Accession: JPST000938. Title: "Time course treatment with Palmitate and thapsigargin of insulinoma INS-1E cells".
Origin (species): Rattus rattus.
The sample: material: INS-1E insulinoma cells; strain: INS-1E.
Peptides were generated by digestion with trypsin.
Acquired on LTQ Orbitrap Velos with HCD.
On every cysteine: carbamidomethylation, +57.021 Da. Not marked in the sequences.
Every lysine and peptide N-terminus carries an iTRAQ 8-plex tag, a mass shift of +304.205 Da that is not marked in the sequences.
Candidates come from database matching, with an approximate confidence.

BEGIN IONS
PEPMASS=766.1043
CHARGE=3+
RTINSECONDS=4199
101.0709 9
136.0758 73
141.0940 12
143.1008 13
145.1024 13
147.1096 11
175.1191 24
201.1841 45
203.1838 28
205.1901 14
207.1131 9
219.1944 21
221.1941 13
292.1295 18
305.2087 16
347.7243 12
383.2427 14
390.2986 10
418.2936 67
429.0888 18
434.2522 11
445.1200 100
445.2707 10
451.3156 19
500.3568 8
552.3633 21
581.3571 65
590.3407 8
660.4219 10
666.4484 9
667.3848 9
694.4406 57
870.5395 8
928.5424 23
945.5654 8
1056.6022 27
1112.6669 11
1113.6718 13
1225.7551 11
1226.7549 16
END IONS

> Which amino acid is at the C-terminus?
The residue is lysine (K).

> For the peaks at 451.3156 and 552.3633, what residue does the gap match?
The residue matching the gap of 101.0477 is threonine (T), residue mass 101.0477.

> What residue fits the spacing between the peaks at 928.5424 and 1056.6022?
A difference of 128.0598 is observed; it matches glutamine (Q), residue mass 128.0586.

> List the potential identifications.
LYIAYQFLLAEDTK
Est. probability: 0.99

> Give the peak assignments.
451.3156 [y1] | 552.3633 [y2] | 667.3848 [y3] | 418.2936 [b1] | 581.3571 [b2] | 694.4406 [b3] | 928.5424 [b5] | 1056.6022 [b6] | 390.2986 [a1] | 666.4484 [a3] | 292.1295 [int. YQ] | 101.0709 [imm Q] | 136.0758 [imm Y] | 305.2087 [tag ion]

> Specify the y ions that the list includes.
y1, y2 and y3.

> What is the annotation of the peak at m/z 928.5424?
m/z 928.5424: b5, the first 5 residues (LYIAY), charge 1+.

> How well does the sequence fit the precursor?
The calculated m/z equals 766.1065; accordingly, the error equals -2.8 ppm.

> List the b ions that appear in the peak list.
b1, b2, b3, b5 and b6.